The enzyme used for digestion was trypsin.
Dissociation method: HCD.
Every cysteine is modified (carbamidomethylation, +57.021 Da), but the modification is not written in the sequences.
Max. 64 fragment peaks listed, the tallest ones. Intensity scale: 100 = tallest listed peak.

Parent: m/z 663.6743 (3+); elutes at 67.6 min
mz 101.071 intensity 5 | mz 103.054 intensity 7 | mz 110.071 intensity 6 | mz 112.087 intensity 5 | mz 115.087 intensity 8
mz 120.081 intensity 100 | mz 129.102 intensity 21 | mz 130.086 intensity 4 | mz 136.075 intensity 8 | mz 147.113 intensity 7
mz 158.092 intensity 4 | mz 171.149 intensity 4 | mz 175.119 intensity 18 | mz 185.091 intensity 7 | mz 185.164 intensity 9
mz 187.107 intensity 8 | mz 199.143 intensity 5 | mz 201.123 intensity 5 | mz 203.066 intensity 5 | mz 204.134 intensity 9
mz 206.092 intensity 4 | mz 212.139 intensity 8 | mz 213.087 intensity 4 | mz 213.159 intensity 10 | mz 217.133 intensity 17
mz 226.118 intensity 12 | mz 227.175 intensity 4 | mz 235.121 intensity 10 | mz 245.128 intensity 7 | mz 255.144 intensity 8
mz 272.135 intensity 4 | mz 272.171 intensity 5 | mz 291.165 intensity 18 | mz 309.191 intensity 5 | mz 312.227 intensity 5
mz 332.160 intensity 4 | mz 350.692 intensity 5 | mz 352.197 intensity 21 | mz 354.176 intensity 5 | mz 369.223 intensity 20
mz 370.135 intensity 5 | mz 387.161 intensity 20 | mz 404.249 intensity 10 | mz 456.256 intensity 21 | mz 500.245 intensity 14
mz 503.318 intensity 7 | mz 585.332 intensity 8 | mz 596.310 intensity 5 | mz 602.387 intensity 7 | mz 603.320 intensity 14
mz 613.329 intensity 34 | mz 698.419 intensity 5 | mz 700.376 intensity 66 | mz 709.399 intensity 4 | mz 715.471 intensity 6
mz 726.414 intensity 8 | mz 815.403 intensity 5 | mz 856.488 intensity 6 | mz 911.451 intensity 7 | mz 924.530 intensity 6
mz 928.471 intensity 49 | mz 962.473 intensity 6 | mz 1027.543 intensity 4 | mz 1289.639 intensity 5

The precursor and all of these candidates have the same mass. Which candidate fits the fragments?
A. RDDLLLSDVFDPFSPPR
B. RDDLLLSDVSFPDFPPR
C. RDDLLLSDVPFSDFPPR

A, that is, RDDLLLSDVFDPFSPPR. Matches (b and y ions) = 17 for A, 11 for B and 11 for C.

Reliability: 99%
Fragment annotation:
| m/z | ion |
|---|---|
| 120.081 | F immonium |
| 700.376 | y6 |
| 928.471 | b8 |
| 613.329 | b5 |
| 456.256 | y4 |
| 352.197 | y3-NH3 |
| 369.223 | y3 |
| 387.161 | b3 |
| 175.119 | y1 |
| 217.133 | int(PF-CO) |
| 500.245 | b4 |
| 603.320 | y5 |
| 585.332 | a5 |
| 255.144 | y2-NH3 |
| 726.414 | b6 |
| 185.091 | int(SP) |
| 245.128 | int(PF) |
| 911.451 | b8-NH3 |
| 962.473 | y8 |
| 698.419 | a6 |
| 350.692 | y6(2+) |
| 815.403 | y7 |
| 112.087 | R-NH3 immonium |
| 272.171 | y2 |
| 370.135 | b3-NH3 |
| 201.123 | int(LS) |
| 1289.639 | b11 |
| 203.066 | int(SD) |
| 332.160 | int(PFS) |
| 213.087 | int(DP) |
| 227.175 | int(LL) |
| 1027.543 | b9 |
| 158.092 | y1-NH3 |
| 272.135 | b2 |
Apparently also in the isolation window: SKPHTIFLPQQTDADFILVVLSGK (4+), giving y1 147.113, y2 204.134, y3 291.165, y4 404.249, y5 503.318, y6 602.387, y7 715.471, b8 924.530